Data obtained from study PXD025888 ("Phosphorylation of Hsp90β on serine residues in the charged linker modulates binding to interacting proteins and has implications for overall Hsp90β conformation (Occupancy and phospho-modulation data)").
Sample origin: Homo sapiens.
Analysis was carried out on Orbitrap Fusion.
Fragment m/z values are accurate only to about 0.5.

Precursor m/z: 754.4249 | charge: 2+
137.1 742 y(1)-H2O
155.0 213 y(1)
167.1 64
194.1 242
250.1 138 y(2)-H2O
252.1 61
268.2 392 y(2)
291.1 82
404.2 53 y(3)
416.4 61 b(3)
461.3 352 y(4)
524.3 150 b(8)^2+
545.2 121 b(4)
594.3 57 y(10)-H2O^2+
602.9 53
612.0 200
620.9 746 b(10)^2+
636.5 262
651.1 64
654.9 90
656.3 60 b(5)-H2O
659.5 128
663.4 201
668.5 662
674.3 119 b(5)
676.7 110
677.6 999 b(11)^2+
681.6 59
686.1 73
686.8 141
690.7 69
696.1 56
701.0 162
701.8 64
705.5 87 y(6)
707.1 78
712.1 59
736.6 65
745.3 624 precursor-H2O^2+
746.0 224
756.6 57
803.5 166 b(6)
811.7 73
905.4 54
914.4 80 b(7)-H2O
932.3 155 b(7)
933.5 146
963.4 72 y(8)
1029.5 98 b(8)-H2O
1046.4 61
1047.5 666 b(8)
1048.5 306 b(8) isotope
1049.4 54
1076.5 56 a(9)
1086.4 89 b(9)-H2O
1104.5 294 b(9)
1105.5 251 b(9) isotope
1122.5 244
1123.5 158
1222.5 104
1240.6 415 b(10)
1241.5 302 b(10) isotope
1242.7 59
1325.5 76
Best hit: R(+10)K(+8)LEEEEDGK(+8)LK(+8)
Confidence: very high, 99%
Calculated mass: 1506.8343 Da; Error: +0.6 ppm; Bonds covered: 9 of 11; From protein: DNA topoisomerase 1 (TOP1, P11387); Observed mass: 1506.835 Da; Residues the ladder does not order: R1-L3